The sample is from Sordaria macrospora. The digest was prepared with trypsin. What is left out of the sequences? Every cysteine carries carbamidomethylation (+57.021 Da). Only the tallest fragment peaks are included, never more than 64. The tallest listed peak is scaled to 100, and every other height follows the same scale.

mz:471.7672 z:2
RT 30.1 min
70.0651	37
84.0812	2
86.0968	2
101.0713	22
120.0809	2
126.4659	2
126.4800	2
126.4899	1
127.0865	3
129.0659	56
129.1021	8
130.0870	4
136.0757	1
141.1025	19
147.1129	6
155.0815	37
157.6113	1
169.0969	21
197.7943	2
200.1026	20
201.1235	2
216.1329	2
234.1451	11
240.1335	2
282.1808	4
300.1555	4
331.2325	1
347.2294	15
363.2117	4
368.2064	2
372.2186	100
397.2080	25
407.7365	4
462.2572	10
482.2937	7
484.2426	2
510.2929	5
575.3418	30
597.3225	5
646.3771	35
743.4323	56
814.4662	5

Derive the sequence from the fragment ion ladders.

Precursor m/z 471.7672 at 2+ works out to 941.520 Da neutral mass.

Take water plus a proton (19.018) as the start and read the y series from the C-terminus:
y1 147.1129: +128.0951 = K
y2 234.1451: +87.0322 = S
y3 347.2294: +113.0843 = L/I
y4 462.2572: +115.0278 = D
y5 575.3418: +113.0846 = L/I
y6 646.3771: +71.0353 = A
y7 743.4323: +97.0552 = P
y8 814.4662: +71.0339 = A
The whole peptide (MH+) lies 128.06 above the last y ion, matching tentatively Q, or A + G, order unknown

The b ladder begins at 1.007 (a proton) and is read from the N-terminus:
b? 129.0659: +128.0586 = tentatively Q, or A + G, order unknown
b? 200.1026: +71.0367 = A

Sequence with mass gaps: [128.0586 Da]APALDLSK. L stands for leucine or isoleucine, which have the same mass.

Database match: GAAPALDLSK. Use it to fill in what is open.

128.0586 = GA (calculated 128.059)
Whole peptide: calculated 941.518 Da, measured 941.520.

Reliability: 99%
Matched peaks: 372.2186: y7++ | 129.0659: b2 | 743.4323: y7 | 70.0651: immonium P | 646.3771: y6 | 575.3418: y5 | 397.2080: int. PALD | 101.0713: a2 | 169.0969: int. AP | 200.1026: b3 | 141.1025: int. AP-CO | 347.2294: y3 | 234.1451: y2 | 462.2572: y4 | 129.1021: y1-H2O | 147.1129: y1 | 510.2929: int. PALDL | 814.4662: y8 | 597.3225: int. PALDLS | 363.2117: y7-H2O++ | 300.1555: int. ALD | 282.1808: int. PAL | 130.0870: y1-NH3 | 407.7365: y8++ | 86.0968: immonium L/I | 84.0812: immonium K-NH3 | 216.1329: y2-H2O | 201.1235: int. LS | 240.1335: int. AAP